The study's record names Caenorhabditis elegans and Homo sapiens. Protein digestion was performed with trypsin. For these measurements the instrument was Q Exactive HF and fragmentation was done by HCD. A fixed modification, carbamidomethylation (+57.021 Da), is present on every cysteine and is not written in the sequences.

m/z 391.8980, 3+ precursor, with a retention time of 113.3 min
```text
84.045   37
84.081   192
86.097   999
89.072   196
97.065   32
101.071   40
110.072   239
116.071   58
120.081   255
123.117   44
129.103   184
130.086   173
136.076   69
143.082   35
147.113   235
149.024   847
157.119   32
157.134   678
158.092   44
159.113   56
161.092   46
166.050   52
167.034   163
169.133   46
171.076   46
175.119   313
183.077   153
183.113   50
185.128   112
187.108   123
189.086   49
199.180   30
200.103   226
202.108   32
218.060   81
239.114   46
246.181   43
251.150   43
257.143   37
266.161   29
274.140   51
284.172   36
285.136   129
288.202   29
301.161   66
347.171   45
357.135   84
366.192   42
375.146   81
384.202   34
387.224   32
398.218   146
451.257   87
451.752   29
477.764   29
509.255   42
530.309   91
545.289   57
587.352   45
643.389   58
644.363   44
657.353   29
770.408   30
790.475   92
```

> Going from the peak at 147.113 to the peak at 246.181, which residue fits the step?
The peaks are 99.068 apart, matching valine (V) with residue mass 99.068.

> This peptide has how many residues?
10 residues long.

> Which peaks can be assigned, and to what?
147.113: y1 +K; 246.181: y2 +V; 530.309: y4 +HF; 643.389: y5 +I; 185.128: b2 +AI; 129.103: y1-H2O; 130.086: y1-NH3; 257.143: y4-NH3 2+; 387.224: y6-NH3 2+; 157.134: a2; 200.103: AQ internal; 251.150: IH internal; 285.136: HF internal; 347.171: AQF internal; 384.202: HFV internal; 398.218: FIH internal; 545.289: FIHF internal; 84.045: immonium Q-NH3; 84.081: immonium K-NH3; 86.097: immonium L/I; 101.071: immonium Q; 110.072: immonium H; 120.081: immonium F

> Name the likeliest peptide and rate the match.
1) AIAQFIHFVK [0.99]

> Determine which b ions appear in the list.
b2.